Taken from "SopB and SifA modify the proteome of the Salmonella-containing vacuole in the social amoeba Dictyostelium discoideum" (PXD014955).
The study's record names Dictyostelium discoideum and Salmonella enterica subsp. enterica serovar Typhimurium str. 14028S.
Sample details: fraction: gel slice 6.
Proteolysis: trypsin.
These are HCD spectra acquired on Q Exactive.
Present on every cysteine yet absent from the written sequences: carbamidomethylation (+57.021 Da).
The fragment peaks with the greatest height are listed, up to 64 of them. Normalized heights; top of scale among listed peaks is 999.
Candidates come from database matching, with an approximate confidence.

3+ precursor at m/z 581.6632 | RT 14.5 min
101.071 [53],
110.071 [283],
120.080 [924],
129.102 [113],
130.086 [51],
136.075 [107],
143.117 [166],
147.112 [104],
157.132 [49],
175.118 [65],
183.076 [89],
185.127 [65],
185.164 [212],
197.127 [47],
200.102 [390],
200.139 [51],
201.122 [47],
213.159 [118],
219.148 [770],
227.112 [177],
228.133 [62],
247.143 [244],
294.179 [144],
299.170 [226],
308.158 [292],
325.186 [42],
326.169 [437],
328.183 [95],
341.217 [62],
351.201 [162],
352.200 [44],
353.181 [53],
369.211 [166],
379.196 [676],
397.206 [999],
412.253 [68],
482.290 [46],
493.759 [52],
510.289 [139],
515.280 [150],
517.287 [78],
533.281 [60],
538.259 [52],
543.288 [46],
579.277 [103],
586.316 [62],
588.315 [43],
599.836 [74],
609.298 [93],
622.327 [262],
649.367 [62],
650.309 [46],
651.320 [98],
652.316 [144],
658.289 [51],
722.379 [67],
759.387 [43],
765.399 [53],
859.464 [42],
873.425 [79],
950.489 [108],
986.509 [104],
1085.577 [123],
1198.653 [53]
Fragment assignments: 227.11: y2, 622.33: y6, 759.39: y7, 873.43: y8, 986.51: y9, 493.76: y9 2+, 1085.58: y10, 543.29: y10 2+, 1198.65: y11, 599.84: y11 2+, 649.37: y12 2+, 247.14: b2, 219.15: a2, 299.17: int(VAQ), 341.22: int(QVI), 412.25: int(AQVI), 533.28: int(PGQIH), 101.07: imm. Q, 110.07: imm. H, 120.08: imm. F
Peptide candidates:
1) FVAQVIVLNHPGQIHA: firm, 99%
PTMs: none
Error: +2.9 ppm
Explained intensity: 38%
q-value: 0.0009
Observed mass: 1741.968 Da
Termini: one end was not made by the enzyme